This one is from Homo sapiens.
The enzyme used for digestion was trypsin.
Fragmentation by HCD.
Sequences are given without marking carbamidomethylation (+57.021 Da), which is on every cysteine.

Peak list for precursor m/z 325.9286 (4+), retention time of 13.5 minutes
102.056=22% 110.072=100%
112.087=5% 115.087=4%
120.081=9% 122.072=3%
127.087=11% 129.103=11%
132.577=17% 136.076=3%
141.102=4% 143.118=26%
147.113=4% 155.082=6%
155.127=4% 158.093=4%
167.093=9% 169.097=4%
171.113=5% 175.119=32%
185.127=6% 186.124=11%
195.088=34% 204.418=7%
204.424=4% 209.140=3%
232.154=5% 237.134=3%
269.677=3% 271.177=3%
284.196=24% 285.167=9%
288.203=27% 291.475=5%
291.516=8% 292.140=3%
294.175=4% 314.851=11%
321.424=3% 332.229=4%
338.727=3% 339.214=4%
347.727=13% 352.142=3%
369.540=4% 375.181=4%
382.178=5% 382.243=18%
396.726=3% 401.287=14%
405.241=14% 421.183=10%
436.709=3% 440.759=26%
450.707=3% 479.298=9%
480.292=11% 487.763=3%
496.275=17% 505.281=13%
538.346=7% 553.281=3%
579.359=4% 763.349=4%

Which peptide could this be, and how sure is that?
HGPEADRHLLR - confident

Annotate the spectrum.
immonium E = 102.056, immonium H = 110.072, immonium R-NH3 = 112.087, internal-GP-CO = 127.087, internal-GP = 155.082, y1-NH3 = 158.093, a2 = 167.093, y1 = 175.119, b2 = 195.088, y5^3 = 232.154, y4^2 = 269.677, y2-NH3 = 271.177, y2 = 288.203, b3 = 292.140, y7^3 = 294.175, parent-H2O^4 = 321.424, y5-NH3^2 = 339.214, y5^2 = 347.727, y9^3 = 369.540, b7^2 = 382.178, y6-NH3^2 = 396.726, y3 = 401.287, y6^2 = 405.241, b4 = 421.183, y7^2 = 440.759, b8^2 = 450.707, y8-H2O^2 = 496.275, y8^2 = 505.281, y4 = 538.346, b7 = 763.349

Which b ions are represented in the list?
b2, b3, b4, b7 and b8.